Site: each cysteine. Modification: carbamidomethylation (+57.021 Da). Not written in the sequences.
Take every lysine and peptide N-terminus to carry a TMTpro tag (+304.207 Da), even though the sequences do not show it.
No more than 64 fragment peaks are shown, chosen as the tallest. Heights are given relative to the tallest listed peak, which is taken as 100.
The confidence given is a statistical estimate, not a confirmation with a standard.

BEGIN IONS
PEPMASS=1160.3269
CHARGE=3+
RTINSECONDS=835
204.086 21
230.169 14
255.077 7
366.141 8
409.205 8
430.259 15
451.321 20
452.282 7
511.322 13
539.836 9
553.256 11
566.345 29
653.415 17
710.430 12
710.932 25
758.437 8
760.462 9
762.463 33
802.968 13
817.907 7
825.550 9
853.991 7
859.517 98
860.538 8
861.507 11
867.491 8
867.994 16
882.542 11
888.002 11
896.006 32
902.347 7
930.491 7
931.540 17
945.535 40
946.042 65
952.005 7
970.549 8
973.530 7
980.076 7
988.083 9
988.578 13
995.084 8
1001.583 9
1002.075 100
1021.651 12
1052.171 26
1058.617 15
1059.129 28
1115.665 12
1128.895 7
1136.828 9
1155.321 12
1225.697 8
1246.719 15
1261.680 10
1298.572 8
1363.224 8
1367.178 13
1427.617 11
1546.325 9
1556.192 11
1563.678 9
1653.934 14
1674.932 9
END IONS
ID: KFHGILDQGEGVLIIFDEPPVDK
Confidence: 99%
PTMs: only the fixed ones
Formula: C143[13C]21H259N31[15N]6O44
Monoisotopic mass: 3477.9693 Da
Precursor error: -3.0 ppm
Explained intensity: 53%
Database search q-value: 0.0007
Observed mass: 3477.959 Da
Order taken from the database: K1-H3, I5-D7, Q8-G9, I15-E18, P20-V21
Fragment matches: 409.205 [int PPVD] | 430.259 [y5 2+] | 451.321 [y1] | 511.322 [b3 2+] | 539.836 [b4 2+] | 566.345 [y2] | 710.430 [b7 2+] | 762.463 [y4] | 802.968 [b9 2+] | 859.517 [y5] | 867.491 [b10 2+] | 867.994 [b10 2+ iso1] | 896.006 [b11 2+] | 945.535 [b12 2+] | 946.042 [b12 2+ iso1] | 970.549 [y6-H2O] | 1002.075 [b13 2+] | 1021.651 [b3] | 1058.617 [b14 2+] | 1363.224 [y22-NH3 2+]

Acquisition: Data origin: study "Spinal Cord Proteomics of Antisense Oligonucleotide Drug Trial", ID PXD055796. Organism(s): Homo sapiens. Sample details: run type: fraction series; material: spinal cord tissue; extract: high-pH reversed-phase peptide fraction; fraction: 06. The proteins were cleaved with trypsin. Peptides were fragmented with HCD and the spectra were recorded on Orbitrap Astral.